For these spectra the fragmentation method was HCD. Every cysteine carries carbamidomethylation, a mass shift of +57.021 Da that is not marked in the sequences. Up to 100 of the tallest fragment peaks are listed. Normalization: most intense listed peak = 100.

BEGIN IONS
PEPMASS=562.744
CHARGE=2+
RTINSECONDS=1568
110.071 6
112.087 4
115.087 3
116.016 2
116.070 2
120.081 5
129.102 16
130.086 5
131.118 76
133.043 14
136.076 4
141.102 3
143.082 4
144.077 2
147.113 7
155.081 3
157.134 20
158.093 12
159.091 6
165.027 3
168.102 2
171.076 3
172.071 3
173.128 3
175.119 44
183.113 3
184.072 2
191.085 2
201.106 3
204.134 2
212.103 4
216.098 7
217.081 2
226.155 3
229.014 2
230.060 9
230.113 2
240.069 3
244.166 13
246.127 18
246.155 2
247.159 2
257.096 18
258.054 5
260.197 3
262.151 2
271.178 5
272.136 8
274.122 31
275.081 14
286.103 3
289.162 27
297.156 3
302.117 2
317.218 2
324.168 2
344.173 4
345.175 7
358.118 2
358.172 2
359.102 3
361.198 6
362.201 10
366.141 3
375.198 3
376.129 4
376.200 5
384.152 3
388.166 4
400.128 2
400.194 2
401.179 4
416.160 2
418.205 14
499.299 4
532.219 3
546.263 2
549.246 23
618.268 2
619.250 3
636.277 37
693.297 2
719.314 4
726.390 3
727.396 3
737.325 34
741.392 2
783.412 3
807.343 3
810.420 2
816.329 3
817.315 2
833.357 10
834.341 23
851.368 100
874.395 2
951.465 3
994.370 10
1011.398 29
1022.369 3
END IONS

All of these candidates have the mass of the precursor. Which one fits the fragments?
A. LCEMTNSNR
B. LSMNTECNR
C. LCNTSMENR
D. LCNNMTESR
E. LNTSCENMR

Answer C: LCNTSMENR. Matched ions (b and y): 6 for A, 3 for B, 10 for C, 7 for D and 3 for E.

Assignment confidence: confident, 99%
What each peak is:
112.087 imm R-NH3
133.043 imm C(cam)
158.093 y1-NH3
175.119 y1
216.098 internal NT
246.127 a2
272.136 y2-NH3
274.122 b2
275.081 internal CN
289.162 y2
358.118 internal CNT-H2O
376.129 internal CNT
388.166 b3
400.194 y3-H2O
401.179 y3-NH3
418.205 y3
532.219 y4-NH3
549.246 y4
618.268 y5-H2O
619.250 y5-NH3
636.277 y5
719.314 y6-H2O
737.325 y6
833.357 y7-H2O
834.341 y7-NH3
851.368 y7
994.370 y8-NH3
1011.398 y8